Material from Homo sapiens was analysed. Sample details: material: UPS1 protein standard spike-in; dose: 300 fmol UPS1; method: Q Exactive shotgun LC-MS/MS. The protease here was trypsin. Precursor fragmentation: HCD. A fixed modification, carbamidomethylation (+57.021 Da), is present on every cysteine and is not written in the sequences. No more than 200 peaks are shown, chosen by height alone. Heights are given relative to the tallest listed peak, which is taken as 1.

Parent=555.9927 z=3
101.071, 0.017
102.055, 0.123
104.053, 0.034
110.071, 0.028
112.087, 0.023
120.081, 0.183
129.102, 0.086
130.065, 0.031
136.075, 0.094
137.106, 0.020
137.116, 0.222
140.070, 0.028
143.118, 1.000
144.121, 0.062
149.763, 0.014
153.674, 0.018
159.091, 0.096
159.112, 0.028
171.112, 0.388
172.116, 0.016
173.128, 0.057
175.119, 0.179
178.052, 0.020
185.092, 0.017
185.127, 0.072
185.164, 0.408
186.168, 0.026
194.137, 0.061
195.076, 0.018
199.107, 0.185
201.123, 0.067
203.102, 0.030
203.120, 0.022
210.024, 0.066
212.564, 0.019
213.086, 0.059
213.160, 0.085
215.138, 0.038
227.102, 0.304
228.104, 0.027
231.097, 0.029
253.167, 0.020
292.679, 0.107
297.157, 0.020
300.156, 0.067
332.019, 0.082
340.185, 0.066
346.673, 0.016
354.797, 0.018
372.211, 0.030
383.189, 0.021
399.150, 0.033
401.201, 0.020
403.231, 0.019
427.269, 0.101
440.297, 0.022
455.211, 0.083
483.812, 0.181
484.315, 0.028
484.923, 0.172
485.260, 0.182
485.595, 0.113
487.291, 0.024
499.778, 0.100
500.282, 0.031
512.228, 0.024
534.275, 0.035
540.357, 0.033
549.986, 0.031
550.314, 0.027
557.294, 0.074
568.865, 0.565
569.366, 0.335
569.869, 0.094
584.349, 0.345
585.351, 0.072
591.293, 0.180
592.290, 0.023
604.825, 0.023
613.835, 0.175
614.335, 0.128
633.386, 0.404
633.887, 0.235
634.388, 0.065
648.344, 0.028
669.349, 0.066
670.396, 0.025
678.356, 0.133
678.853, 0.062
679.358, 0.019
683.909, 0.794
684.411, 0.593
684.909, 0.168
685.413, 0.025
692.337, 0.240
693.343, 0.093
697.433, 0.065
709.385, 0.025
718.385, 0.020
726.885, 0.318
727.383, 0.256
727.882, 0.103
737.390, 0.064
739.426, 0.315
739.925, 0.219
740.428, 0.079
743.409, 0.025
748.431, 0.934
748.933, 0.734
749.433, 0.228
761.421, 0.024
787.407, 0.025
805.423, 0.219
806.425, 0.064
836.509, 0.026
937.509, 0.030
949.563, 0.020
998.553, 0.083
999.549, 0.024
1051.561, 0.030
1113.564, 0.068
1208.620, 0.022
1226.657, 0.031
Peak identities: imm. E (102.055); imm. R-NH3 (112.087); a2 (143.118); a2 isotope (144.121); b2 (171.112); b2 isotope (172.116); y1 (175.119); int(AI) (185.127); int(ET-CO) (203.102); int(ET-H2O) (213.086); int(ET) (231.097); y6++ (292.679); int(PGAA) (297.157); b3 (300.156); b4-H2O (383.189); b4 (401.201); y8++ (427.269); int(GLLR) (440.297); y9++ (483.812); y9++ isotope (484.315); b5-H2O (512.228); y10++ (540.357); parent-H2O+++ (549.986); y11++ (568.865); y11++ isotope (569.366); y11++ 2nd isotope (569.869); y6 (584.349); y6 isotope (585.351); y12++ (633.386); y12++ isotope (633.887); y12++ 2nd isotope (634.388); y13++ (683.909); y13++ isotope (684.411); y13++ 2nd isotope (684.909); y13++ 3rd isotope (685.413); y7 (697.433); y14-H2O++ (739.426); y14-H2O++ isotope (739.925); y14-H2O++ 2nd isotope (740.428); y14++ (748.431); y14++ isotope (748.933); y14++ 2nd isotope (749.433); y8-NH3 (836.509)
Proposed peptides:
* GLETEGLLRIPGAAIR (prob. 99%)
PTMs: none | Molecular formula: C73H128N22O22 | Monoisotopic mass: 1664.9574 Da | Share of listed intensity explained: 59% | Protein match: Rho GTPase-activating protein 18 (ARHGAP18, Q8N392) | Protein positions: 357-372